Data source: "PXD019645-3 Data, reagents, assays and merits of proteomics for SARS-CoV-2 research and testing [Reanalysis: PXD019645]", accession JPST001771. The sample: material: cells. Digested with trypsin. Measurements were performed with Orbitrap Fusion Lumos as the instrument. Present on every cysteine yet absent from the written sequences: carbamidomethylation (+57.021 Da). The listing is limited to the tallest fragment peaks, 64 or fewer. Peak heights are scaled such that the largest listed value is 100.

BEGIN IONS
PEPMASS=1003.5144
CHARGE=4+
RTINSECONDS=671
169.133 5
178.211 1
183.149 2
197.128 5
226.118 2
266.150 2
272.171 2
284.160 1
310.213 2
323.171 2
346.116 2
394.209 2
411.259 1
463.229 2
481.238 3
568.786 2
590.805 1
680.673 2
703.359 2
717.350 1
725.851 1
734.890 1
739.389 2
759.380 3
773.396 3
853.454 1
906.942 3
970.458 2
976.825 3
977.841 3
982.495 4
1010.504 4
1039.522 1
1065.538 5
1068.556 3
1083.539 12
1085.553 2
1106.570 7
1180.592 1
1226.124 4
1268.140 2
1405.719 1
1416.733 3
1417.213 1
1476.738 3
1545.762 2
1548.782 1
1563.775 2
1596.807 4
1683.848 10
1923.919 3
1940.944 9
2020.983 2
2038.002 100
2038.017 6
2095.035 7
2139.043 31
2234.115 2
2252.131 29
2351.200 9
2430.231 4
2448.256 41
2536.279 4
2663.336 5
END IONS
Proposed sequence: LPAGYTLHETPPAGASPVLTPQESQSALEAAAANGGQRPR - 90%
Elemental formula: C173H276N52O58
Precursor mass error: +1.0 ppm
Backbone bonds with an ion: 19 of 39
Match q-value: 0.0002
Observed mass: 4010.028 Da
Order not shown by the fragments: L1-H8, P12-A13, S26-E29, A30-R38, P39-R40
Assignments: [(272.171, "y2"), (1068.556, "y11"), (734.890, "y15++"), (1596.807, "y16"), (1683.848, "y17"), (906.942, "y18++"), (1940.944, "y19"), (2038.002, "y20"), (2139.043, "y21"), (2252.131, "y22"), (2351.200, "y23"), (2448.256, "y24"), (1268.140, "y25++"), (2663.336, "y27"), (976.825, "y30+++"), (1010.504, "y31+++"), (853.454, "b8"), (982.495, "b9"), (1083.539, "b10"), (1180.592, "b11"), (590.805, "b11++"), (1405.719, "b14"), (703.359, "b14++"), (1476.738, "b15"), (1563.775, "b16"), (1923.919, "y19-NH3"), (2020.983, "y20-NH3"), (2234.115, "y22-H2O"), (2430.231, "y24-H2O"), (1065.538, "b10-H2O"), (1545.762, "b16-H2O"), (773.396, "b16-H2O++"), (183.149, "a2"), (169.133, "internal PV-CO"), (197.128, "internal PV"), (226.118, "internal PQ"), (266.150, "internal PPA"), (284.160, "internal SPV"), (310.213, "internal PVL"), (323.171, "internal PPAG"), (394.209, "internal PPAGA"), (411.259, "internal PVLT"), (481.238, "internal TLHE")]